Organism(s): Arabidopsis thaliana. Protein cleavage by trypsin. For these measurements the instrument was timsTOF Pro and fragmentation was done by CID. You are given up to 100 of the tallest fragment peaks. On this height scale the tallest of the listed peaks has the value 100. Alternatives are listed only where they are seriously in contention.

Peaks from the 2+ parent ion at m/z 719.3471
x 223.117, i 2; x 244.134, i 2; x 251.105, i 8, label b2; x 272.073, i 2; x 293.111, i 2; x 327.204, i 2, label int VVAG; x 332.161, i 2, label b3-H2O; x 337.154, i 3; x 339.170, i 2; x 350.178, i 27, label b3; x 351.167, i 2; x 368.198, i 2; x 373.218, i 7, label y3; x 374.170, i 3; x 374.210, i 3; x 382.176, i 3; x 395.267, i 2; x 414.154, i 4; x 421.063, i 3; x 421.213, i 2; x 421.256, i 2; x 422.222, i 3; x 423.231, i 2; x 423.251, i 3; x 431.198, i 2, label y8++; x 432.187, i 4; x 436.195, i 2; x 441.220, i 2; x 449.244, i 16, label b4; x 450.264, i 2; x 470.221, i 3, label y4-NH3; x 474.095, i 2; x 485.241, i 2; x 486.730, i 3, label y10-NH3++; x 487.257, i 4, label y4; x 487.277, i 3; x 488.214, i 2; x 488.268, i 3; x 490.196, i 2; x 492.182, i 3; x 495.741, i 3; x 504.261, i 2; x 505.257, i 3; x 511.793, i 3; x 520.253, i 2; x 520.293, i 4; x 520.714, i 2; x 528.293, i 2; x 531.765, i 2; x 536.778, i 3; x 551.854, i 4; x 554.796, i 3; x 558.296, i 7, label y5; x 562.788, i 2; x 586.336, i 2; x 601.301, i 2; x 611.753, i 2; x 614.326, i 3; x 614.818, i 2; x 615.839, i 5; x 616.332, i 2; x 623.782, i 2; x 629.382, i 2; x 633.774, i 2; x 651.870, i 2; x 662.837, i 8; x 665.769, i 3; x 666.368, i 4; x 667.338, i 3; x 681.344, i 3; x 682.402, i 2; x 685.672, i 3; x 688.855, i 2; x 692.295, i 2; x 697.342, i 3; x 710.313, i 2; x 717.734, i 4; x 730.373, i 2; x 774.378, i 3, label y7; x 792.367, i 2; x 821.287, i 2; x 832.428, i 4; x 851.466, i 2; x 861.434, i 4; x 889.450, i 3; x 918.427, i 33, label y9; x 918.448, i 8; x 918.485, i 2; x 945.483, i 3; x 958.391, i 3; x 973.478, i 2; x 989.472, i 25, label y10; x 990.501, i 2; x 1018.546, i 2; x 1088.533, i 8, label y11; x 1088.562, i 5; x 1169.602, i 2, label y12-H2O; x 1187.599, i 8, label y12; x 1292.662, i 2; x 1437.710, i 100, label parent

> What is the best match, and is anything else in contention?
SYVVAGSDTANPEK, 0.99

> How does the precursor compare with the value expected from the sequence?
m/z calculated: 719.3464. Resulting error: +0.9 ppm.